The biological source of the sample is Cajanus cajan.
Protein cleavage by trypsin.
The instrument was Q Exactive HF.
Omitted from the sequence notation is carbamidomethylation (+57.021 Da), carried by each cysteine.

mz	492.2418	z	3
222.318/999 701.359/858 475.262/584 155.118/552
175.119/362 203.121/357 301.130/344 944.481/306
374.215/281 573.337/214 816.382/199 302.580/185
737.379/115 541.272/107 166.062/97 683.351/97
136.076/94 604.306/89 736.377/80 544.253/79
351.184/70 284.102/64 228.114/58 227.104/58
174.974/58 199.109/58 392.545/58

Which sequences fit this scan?
VMYHKDPETGAAR
Conf.: almost certain

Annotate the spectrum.
immonium Y 136.076, y1+ 175.119, internal PE-CO 199.109, a2+ 203.121, internal PE 227.104, internal YH 301.130, y7++ 351.184, y4+ 374.215, y5+ 475.262, y10++ 541.272, internal YHKD 544.253, y6+ 604.306, y7-H2O+ 683.351, y7+ 701.359, y8+ 816.382, y9+ 944.481

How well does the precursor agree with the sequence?
Theoretical m/z = 492.2418, thus error = +0.1 ppm.